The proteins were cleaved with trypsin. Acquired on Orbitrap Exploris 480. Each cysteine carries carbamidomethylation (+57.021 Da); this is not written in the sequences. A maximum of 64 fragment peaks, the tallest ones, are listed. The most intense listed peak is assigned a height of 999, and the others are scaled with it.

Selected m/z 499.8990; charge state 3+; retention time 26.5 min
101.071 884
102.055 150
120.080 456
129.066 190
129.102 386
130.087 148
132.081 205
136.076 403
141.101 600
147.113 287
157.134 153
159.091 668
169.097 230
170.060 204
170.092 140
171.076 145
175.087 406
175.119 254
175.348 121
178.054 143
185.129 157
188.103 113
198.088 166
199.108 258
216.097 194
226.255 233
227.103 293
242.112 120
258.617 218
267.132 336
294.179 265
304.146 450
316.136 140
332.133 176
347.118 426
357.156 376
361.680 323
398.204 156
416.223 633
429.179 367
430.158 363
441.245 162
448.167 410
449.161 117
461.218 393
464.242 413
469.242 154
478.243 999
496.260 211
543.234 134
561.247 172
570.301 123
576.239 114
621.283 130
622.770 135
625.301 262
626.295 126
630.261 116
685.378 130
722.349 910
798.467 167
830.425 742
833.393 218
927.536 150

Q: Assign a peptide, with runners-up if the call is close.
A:
- WCTISQPEW(ox)FK: probable

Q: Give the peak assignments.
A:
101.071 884 Q immonium
102.055 150 E immonium
120.080 456 F immonium
129.066 190 unassigned
129.102 386 y1-H2O
130.087 148 y1-NH3
132.081 205 unassigned
136.076 403 unassigned
141.101 600 unassigned
147.113 287 y1
157.134 153 unassigned
159.091 668 W immonium
169.097 230 unassigned
170.060 204 unassigned
170.092 140 unassigned
171.076 145 unassigned
175.087 406 unassigned
175.119 254 unassigned
175.348 121 unassigned
178.054 143 unassigned
185.129 157 unassigned
188.103 113 unassigned
198.088 166 unassigned
199.108 258 unassigned
216.097 194 unassigned
226.255 233 unassigned
227.103 293 unassigned
242.112 120 unassigned
258.617 218 unassigned
267.132 336 unassigned
294.179 265 y2
304.146 450 y4-H2O²⁺
316.136 140 unassigned
332.133 176 unassigned
347.118 426 b2
357.156 376 unassigned
361.680 323 y5²⁺
398.204 156 unassigned
416.223 633 unassigned
429.179 367 internal PEW(ox)
430.158 363 b3-H2O
441.245 162 unassigned
448.167 410 b3
449.161 117 unassigned
461.218 393 unassigned
464.242 413 unassigned
469.242 154 unassigned
478.243 999 y3-H2O
496.260 211 y3
543.234 134 b4-H2O
561.247 172 b4
570.301 123 unassigned
576.239 114 unassigned
621.283 130 unassigned
622.770 135 unassigned
625.301 262 y4
626.295 126 unassigned
630.261 116 unassigned
685.378 130 unassigned
722.349 910 y5
798.467 167 unassigned
830.425 742 unassigned
833.393 218 y6-NH3
927.536 150 unassigned

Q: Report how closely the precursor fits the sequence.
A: The theoretical m/z is 499.8992, which gives an error of -0.4 ppm.